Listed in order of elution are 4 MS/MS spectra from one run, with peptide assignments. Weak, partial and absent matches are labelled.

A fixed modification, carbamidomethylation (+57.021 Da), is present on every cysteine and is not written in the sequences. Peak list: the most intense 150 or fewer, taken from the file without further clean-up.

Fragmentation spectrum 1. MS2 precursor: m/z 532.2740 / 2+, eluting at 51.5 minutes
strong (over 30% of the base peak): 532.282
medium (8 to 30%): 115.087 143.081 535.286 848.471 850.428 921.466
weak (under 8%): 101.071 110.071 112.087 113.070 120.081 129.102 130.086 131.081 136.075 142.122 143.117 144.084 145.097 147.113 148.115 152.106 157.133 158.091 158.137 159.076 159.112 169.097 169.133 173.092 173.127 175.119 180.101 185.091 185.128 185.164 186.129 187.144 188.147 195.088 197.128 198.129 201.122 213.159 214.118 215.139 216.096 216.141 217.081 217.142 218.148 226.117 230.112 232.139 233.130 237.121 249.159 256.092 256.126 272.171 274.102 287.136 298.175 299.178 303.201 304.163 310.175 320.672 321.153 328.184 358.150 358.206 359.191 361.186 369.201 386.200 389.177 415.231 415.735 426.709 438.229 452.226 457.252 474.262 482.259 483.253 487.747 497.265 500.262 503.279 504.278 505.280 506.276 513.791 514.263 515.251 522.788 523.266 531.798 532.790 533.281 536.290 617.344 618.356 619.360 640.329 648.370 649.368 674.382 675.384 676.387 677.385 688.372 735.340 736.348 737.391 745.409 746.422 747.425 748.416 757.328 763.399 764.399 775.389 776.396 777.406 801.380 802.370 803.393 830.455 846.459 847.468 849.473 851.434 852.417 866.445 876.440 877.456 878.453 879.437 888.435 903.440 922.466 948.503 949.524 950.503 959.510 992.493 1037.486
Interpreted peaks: none made
Possible sequences: no reliable match

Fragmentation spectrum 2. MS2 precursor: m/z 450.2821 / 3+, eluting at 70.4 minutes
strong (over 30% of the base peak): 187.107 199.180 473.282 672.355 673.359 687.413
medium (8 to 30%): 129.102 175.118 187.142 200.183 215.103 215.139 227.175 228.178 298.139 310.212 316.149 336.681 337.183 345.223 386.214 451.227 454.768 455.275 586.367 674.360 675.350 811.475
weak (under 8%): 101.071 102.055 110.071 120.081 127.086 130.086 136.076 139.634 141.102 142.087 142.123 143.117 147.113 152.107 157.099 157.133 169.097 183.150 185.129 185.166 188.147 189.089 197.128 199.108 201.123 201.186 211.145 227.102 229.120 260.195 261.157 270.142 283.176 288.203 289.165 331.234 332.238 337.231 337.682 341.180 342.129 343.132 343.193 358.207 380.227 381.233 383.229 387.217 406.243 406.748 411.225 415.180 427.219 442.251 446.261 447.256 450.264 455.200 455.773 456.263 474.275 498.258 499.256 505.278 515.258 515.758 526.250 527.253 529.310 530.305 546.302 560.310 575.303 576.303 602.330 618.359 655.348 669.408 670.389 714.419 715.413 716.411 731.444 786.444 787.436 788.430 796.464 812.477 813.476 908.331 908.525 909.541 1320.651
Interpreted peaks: 175.118 y1 +R, 529.310 y5, 714.419 y7 +GK, 811.475 y8 +P, 406.243 y8(2+), 908.525 y9 +P, 454.768 y9(2+), 215.139 b2 +LT, 446.261 y9-NH3(2+), 197.128 b2-H2O, 310.212 b3-H2O, 187.142 a2, 188.147 a2 iso1, 406.748 y8(2+) iso1, 812.477 y8 iso1
Possible sequences: {"LTIIPPGKPLSGR": 0.80}

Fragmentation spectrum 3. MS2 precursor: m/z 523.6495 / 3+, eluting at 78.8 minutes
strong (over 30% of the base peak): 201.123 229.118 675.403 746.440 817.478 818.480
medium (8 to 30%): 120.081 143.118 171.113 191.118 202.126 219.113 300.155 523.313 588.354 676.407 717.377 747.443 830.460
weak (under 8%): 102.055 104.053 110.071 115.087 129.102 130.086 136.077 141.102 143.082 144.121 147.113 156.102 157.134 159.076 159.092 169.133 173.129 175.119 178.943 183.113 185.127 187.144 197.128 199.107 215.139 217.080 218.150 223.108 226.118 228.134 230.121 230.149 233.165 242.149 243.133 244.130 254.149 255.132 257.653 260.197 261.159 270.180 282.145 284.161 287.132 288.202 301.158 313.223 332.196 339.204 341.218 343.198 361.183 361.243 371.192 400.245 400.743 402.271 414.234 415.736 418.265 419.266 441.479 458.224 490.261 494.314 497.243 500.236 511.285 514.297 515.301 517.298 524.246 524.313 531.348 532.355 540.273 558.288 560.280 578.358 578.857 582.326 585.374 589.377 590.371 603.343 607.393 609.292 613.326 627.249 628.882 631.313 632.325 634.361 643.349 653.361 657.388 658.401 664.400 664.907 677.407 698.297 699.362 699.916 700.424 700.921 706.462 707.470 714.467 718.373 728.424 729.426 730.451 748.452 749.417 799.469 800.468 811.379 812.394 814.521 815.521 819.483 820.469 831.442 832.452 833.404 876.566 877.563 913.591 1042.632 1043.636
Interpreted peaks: 175.119 y1 +R, 585.374 y5, 814.521 y7 +TK, 913.591 y8 +V, 1042.632 y9 +E, 578.358 y10(2+) +L, 628.882 y11(2+) +T, 664.400 y12(2+) +A, 699.916 y13(2+) +A, 171.113 b2 +GL, 242.149 b3 +A, 414.234 b5 +AT, 143.118 a2, 102.055 immonium E, 144.121 a2 iso1, 578.857 y10(2+) iso1, 664.907 y12(2+) iso1, 815.521 y7 iso1, 1043.636 y9 iso1
Possible sequences: {"GLAATLEVTKPVITR": 0.85}
Likely also present: DLAASGLGTLK/2 at m/z 523.30, with 147.113 y1, 229.118 b2, 260.197 y2, 300.155 b3, 361.243 y3, 371.192 b4, 418.265 y4, 458.224 b5, 531.348 y5, 675.403 y7, 746.440 y8, 817.478 y9

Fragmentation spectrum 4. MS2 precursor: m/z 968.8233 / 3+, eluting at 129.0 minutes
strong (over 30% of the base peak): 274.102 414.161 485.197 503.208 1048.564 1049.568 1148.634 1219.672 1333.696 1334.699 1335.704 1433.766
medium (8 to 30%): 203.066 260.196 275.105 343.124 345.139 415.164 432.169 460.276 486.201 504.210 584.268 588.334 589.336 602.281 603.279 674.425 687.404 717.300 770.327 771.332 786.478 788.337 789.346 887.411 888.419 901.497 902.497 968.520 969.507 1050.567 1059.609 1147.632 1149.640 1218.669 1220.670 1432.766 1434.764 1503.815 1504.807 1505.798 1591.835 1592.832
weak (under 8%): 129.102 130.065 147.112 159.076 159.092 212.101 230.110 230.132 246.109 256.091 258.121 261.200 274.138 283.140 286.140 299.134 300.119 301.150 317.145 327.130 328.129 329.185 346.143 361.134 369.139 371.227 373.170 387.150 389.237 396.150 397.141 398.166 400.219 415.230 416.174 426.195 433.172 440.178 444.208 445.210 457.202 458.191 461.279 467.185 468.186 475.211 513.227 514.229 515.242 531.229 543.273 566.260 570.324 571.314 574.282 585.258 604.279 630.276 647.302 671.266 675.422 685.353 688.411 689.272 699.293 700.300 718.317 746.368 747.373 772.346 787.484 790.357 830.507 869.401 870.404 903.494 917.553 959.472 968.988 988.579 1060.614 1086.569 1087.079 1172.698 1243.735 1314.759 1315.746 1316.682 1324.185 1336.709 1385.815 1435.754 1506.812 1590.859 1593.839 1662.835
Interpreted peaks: none made
Possible sequences: unknown
Part of the spectrum fits: SDAASAVDAVFDVVQAELK/2 at m/z 967.99, with 147.112 y1, 203.066 b2, 260.196 y2, 274.102 b3, 345.139 b4, 389.237 y3, 432.169 b5, 460.276 y4, 503.208 b6, 588.334 y5, 602.281 b7, 687.404 y6, 717.300 b8, 788.337 b9, 887.411 b10, 901.497 y8, 1048.564 y9, 1147.632 y10, 1218.669 y11, 1333.696 y12, 1432.766 y13, 1503.815 y14

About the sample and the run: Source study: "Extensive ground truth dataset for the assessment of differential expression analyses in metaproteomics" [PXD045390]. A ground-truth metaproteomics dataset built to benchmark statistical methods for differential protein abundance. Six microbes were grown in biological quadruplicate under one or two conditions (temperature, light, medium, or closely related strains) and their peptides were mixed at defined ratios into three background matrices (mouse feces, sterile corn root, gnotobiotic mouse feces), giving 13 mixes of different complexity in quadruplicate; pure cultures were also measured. Enzyme: trypsin. Instrument: Orbitrap Exploris 480, HCD.